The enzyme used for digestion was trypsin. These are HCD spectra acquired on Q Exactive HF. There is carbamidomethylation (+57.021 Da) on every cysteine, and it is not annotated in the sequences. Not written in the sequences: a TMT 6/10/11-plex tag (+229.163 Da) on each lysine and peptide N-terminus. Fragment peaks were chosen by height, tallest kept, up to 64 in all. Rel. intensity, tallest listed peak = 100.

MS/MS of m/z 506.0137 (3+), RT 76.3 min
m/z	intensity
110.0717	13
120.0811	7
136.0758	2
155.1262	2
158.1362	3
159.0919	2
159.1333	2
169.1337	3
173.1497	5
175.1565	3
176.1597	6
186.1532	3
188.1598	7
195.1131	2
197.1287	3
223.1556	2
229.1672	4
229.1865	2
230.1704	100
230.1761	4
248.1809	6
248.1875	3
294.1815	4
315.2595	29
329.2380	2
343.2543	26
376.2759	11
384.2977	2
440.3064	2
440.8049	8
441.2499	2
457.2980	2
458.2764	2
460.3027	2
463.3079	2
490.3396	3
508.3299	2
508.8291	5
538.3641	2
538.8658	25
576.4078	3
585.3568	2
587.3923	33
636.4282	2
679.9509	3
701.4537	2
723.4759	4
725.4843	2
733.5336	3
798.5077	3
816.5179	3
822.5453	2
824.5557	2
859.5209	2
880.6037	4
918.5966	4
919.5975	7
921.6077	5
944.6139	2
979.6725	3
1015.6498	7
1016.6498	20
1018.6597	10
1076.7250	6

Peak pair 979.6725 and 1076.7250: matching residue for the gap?
The gap amounts to 97.0525; the matching residue is proline (P) at residue mass 97.0528.

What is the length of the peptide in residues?
7 residues long.

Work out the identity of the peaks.
m/z 376.2759: y1 +K
m/z 733.5336: y2 +K
m/z 880.6037: y3 +F
m/z 440.8049: y3 2+
m/z 979.6725: y4 +V
m/z 490.3396: y4 2+
m/z 1076.7250: y5 +P
m/z 538.8658: y5 2+
m/z 587.3923: y6 2+ +P
m/z 343.2543: b1 +L
m/z 440.3064: b2 +P
m/z 636.4282: b4 +PV
m/z 315.2595: a1
m/z 294.1815: internal-PPV
m/z 441.2499: internal-PPVF
m/z 701.4537: internal-PVFK
m/z 798.5077: internal-PPVFK
m/z 120.0811: imm. F
m/z 230.1704: whole tag

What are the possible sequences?
#1 LPPVFKK (99%)

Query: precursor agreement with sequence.
A theoretical m/z of 506.0125 puts the error at +2.3 ppm.